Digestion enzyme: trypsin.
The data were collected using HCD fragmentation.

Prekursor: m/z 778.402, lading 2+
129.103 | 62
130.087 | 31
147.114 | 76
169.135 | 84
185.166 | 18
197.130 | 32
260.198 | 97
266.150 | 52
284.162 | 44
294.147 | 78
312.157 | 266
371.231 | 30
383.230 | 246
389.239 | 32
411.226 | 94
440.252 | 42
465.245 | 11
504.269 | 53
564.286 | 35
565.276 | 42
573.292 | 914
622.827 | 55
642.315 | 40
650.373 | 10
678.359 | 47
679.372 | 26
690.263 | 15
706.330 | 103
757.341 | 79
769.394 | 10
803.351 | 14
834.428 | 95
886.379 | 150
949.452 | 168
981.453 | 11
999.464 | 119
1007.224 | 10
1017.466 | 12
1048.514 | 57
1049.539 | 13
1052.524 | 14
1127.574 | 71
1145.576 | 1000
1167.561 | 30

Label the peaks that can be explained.
147.11  y1
260.20  y2
389.24  y3
504.27  y4
706.33  y6
834.43  y7
949.45  y8
1048.51  y9
1145.58  y10
573.29  y10(2+)
622.83  y11(2+)
679.37  y12(2+)
312.16  b3
411.23  b4
1052.52  b10
1167.56  b11
129.10  y1-H2O
130.09  y1-NH3
371.23  y3-H2O
1127.57  y10-H2O
564.29  y10-H2O(2+)
294.15  b3-H2O
284.16  a3
383.23  a4
769.39  prec-H2O(2+)
169.14  internal VP-CO
197.13  internal VP
440.25  internal PVDK
642.32  internal PVDKSD

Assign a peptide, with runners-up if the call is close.
1. (pyro)-QSLVPVDKSDDELK, probability 99%

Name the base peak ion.
At m/z 1145.576: y10, corresponding to the last 10 residues (PVDKSDDELK), charge 1+.

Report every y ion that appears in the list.
y1, y2, y3, y4, y6, y7, y8, y9, y10, y11 and y12.